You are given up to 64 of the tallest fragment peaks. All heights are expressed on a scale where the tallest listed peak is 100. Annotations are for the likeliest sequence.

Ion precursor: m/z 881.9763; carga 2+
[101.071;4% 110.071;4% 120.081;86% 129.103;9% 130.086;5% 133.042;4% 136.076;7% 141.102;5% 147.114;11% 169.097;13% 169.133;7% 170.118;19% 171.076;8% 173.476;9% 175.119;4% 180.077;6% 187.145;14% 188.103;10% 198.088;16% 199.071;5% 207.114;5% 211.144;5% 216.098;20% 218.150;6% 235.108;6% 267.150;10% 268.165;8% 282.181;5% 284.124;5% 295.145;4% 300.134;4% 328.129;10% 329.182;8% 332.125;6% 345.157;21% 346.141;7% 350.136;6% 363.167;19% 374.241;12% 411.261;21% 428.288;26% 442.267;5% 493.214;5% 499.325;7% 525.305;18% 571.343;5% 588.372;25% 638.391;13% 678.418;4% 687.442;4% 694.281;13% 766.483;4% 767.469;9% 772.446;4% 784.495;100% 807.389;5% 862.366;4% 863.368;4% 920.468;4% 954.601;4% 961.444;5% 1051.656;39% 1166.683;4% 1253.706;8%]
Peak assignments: 101.07 = a1, 120.08 = immonium F, 129.10 = y1-H2O, 130.09 = y1-NH3, 141.10 = internal PA-CO, 147.11 = y1, 169.10 = internal PA, 188.10 = a2, 198.09 = b2-H2O, 199.07 = b2-NH3, 207.11 = internal SF-CO, 216.10 = b2, 235.11 = internal SF, 267.15 = internal FF-CO, 268.17 = internal PAV, 284.12 = internal DPA, 295.15 = internal FF, 329.18 = internal K[hydroxyisobutyryl]N, 332.13 = internal FSD-H2O, 345.16 = b3-H2O, 346.14 = b3-NH3, 350.14 = internal FSD, 363.17 = b3, 374.24 = y3, 411.26 = internal PVK[hydroxyisobutyryl], 442.27 = internal K[hydroxyisobutyryl]NL, 493.21 = b4-NH3, 525.31 = internal PVK[hydroxyisobutyryl]N, 571.34 = y4-NH3, 588.37 = y4, 638.39 = internal PVK[hydroxyisobutyryl]NL, 678.42 = internal PAVPVK[hydroxyisobutyryl], 687.44 = y5, 694.28 = b6-H2O, 767.47 = y6-NH3, 784.50 = y6, 863.37 = b8-NH3, 954.60 = y8, 961.44 = b9-H2O, 1051.66 = y9, 1166.68 = y10, 1253.71 = y11
First choice: QSFFSDPAVPVK[hydroxyisobutyryl]NLK
P(correct): 0.90
Mods: hydroxyisobutyrylation on K12
Calculated monoisotopic mass: 1761.9301 Da
Matched intensity: 78%
Cleavages seen: 11 of 14
Species: Mus musculus
Observed mass: 1761.938 Da

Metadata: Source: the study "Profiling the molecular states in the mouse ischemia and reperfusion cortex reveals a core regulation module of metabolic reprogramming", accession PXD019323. The biological source of the sample is Mus musculus. Proteins were cut into peptides with trypsin. The instrument was Q Exactive Plus, and the fragmentation method was HCD.